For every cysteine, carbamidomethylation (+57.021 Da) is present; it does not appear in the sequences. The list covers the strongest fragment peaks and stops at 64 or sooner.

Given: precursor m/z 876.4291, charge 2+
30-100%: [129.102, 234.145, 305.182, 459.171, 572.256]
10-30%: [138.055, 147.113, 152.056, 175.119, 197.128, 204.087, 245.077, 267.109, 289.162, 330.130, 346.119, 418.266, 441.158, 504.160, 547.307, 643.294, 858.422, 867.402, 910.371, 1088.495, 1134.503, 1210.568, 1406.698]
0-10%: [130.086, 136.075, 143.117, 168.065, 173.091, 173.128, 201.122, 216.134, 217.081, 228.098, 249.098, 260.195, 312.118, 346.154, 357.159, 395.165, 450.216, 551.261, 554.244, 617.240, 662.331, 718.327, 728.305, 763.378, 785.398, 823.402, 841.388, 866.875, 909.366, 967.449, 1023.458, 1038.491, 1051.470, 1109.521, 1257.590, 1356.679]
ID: KGCPVTAATSDLTSESK (very strong)
PTMs: only the fixed ones
Chemical formula: C71H122N20O29S
Precursor mass error: +1.7 ppm
Intensity explained: 27%
Bond coverage: 10 of 16
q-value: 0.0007
Protein: Holocytochrome c-type synthase (Hccs, P53702)
Taxon: Mus musculus
Order not shown by the fragments: K1-C3, P4-V5, T9-D11, S14-E15
What each peak is: [(129.102, "y1-18"), (130.086, "y1-17"), (147.113, "y1"), (216.134, "y2-18"), (234.145, "y2"), (346.154, "b3"), (450.216, "y4"), (551.261, "y5"), (643.294, "b13-17^2+"), (785.398, "b8"), (867.402, "precursor-18^2+"), (967.449, "y9"), (1038.491, "y10"), (1088.495, "b11"), (1109.521, "y11"), (1210.568, "y12"), (1406.698, "y14")]

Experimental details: The material is from Mus musculus. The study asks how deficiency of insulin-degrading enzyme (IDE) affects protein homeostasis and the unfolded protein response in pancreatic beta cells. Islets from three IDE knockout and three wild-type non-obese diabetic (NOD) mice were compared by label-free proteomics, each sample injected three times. Peptides were generated by digestion with trypsin. Measurements were performed with timsTOF as the instrument. Fragments with a clear isotope pattern were recalculated as singly charged ions.